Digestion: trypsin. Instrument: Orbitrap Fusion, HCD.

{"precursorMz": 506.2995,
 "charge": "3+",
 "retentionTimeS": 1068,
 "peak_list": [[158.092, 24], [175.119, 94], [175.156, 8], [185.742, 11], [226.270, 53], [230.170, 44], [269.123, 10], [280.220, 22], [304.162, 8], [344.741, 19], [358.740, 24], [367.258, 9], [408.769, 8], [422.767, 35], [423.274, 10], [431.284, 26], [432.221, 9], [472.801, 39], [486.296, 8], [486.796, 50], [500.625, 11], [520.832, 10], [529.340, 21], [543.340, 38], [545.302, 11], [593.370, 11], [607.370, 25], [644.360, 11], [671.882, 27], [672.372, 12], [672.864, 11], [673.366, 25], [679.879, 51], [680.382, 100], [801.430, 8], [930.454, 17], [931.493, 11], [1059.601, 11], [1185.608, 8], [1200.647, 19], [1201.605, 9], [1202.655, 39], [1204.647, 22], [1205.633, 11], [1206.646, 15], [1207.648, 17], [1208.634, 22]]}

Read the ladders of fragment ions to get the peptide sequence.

The precursor, m/z 506.2995 with charge state 3+, has neutral mass 1515.877 Da.

y series, C-terminal end first, starting from the mass of water plus a proton (19.018):
y1 175.119: +156.101 = R
y2 304.162: +129.043 = E
y3 432.221: +128.059 = Q
y4 545.302: +113.081 = L/I
y5 673.366: +128.064 = Q
y6 801.430: +128.064 = Q
y7 930.454: +129.024 = E
MH+ - last y ion: 586.43 = K(+229.16) with the terminal +229.16

The match is the peptide [+229.1629]-K[+229.1629]EQQLQER. Its calculated mass is 1515.877 Da. Caveat: nothing in these steps tells L from I.

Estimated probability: 99%
Assignments:
175.119	y1
304.162	y2
432.221	y3
545.302	y4
673.366	y5
801.430	y6
930.454	y7
358.740	b2²⁺
422.767	b3²⁺
486.796	b4²⁺
543.340	b5²⁺
607.370	b6²⁺
671.882	b7²⁺
158.092	y1-NH3
500.625	precursor-NH3³⁺
230.170	intact tag